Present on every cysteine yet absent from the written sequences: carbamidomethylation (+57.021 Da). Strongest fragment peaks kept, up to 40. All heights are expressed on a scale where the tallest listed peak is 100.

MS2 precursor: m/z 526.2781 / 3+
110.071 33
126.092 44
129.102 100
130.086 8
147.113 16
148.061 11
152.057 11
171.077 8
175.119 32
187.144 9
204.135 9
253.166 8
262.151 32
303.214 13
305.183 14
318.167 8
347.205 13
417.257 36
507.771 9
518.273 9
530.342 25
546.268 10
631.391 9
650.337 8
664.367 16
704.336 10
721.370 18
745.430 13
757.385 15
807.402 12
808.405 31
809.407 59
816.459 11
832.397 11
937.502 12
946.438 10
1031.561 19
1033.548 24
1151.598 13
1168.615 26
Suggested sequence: E[Dehydrated]SPLHGTQNTINKR (about even, 50%); or ES[Dehydrated]PLHGTQNTINKR (about even, 40%)
Same sequence; the site is what is uncertain.
Protein: Avidin (AVD, P02701)
Protein positions: 70-83
Precursor neutral mass: 1575.812 Da
Fragment matches for the first candidate:
110.071 33 immonium H
126.092 44 none
129.102 100 none
130.086 8 none
147.113 16 none
148.061 11 none
152.057 11 none
171.077 8 a(2)
175.119 32 y(1)
187.144 9 none
204.135 9 none
253.166 8 none
262.151 32 none
303.214 13 y(2)
305.183 14 none
318.167 8 none
347.205 13 none
417.257 36 y(3)
507.771 9 y(9)-17^2+
518.273 9 a(5)
530.342 25 y(4)
546.268 10 b(5)
631.391 9 y(5)
650.337 8 none
664.367 16 none
704.336 10 b(7)
721.370 18 none
745.430 13 y(6)
757.385 15 none
807.402 12 none
808.405 31 none
809.407 59 none
816.459 11 none
832.397 11 b(8)
937.502 12 none
946.438 10 b(9)
1031.561 19 y(9)
1033.548 24 none
1151.598 13 y(10)-17
1168.615 26 y(10)

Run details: The sample was taken from Homo sapiens. Sample conditions: strain: HEK293T; material: cell lysate pulldown; extract: neutravidin affinity pulldown. Cleavage enzyme: trypsin. Run on Orbitrap Exploris 480. Processing: isotope clusters collapsed and converted to charge 1; other peaks left as measured.